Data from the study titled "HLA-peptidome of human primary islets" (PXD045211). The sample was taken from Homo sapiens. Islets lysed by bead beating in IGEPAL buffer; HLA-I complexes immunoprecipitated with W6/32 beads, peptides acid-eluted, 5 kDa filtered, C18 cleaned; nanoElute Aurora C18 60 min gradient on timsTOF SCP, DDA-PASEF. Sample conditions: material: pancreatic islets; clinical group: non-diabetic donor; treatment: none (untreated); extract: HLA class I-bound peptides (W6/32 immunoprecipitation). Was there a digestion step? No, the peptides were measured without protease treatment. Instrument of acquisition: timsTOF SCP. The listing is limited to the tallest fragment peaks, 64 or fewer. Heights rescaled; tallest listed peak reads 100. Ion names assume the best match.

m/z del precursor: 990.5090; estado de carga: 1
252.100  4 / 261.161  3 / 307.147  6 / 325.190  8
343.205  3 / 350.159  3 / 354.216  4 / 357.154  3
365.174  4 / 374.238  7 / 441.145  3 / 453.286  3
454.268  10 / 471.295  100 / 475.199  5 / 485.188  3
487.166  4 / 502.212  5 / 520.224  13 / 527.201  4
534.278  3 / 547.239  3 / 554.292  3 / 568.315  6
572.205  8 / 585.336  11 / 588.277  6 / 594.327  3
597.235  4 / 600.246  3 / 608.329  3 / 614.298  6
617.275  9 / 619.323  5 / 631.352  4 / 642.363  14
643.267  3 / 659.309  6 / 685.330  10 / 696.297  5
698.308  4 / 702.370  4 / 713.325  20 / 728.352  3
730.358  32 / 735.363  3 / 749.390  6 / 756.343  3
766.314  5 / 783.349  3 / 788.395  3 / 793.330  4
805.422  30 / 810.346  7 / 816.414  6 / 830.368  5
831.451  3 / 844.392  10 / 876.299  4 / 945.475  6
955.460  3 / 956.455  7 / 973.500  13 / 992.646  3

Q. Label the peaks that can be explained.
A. 261.161 [y2 +NK] | 374.238 [y3 +L] | 471.295 [y4 +P] | 585.336 [y5 +N] | 642.363 [y6 +G] | 805.422 [y7 +Y] | 520.224 [b5] | 617.275 [b6 +P] | 730.358 [b7 +L] | 844.392 [b8 +N] | 453.286 [y4-H2O] | 454.268 [y4-NH3] | 568.315 [y5-NH3] | 788.395 [y7-NH3] | 502.212 [b5-H2O] | 600.246 [b6-NH3] | 713.325 [b7-NH3] | 702.370 [a7] | 816.414 [a8] | 973.500 [p-NH3] | 325.190 [int NPL]

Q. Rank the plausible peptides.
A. GQYGNPLNK
Reliability: secure

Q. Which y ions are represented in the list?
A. y2, y3, y4, y5, y6 and y7.

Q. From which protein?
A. Disintegrin and metalloproteinase domain-containing protein 10 (ADAM10, O14672), residues 19 to 27.

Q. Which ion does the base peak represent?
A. Ion y4 is the peak at m/z 471.295: the last 4 residues (PLNK), charge 1+.

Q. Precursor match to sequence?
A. theoretical_mz=990.5003; error=+8.8 ppm.